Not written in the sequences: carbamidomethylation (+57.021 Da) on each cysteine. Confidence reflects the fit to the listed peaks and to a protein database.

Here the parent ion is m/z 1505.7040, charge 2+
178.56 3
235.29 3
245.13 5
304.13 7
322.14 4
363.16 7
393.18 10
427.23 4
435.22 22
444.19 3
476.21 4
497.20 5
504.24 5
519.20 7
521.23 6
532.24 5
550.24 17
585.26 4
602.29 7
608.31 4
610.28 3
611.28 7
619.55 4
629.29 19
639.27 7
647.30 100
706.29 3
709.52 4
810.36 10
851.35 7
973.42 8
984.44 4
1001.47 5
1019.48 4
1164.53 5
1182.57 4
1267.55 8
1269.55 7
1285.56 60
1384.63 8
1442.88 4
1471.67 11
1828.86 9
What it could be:
- GTYAQVGNDIYPFISVPTNYYPN(deam)GSGSK	fairly confident
Molecular formula: C137H196N32O45 | Mass error: -3.2 ppm | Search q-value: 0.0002 | From protein: SusC-like TonB-dependent receptor (Fjoh_4559, A5FB67) | Position in protein: 639-666 | Precursor neutral mass: 3009.393 Da
Ions assigned: 435.22 [y5] | 550.24 [y6] | 647.30 [y7] | 810.36 [y8] | 973.42 [y9] | 1285.56 [y12] | 1384.63 [y13] | 1471.67 [y14] | 1828.86 [y17] | 322.14 [b3] | 393.18 [b4] | 521.23 [b5] | 1019.48 [b10] | 532.24 [y6-18] | 629.29 [y7-18] | 1267.55 [y12-18] | 304.13 [b3-18] | 602.29 [b6-18] | 1001.47 [b10-18] | 1164.53 [b11-18] | 245.13 [int(PF)] | 363.16 [int(YAQ)] | 476.21 [int(PTNY)] | 639.27 [int(PTNYY)]

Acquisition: Source organism: Flavobacterium johnsoniae UW101. Sample details: strain: UW101; extract: SDS-PAGE gel bands, trypsin digest. The sample was digested using trypsin. Measured on Orbitrap Fusion Lumos.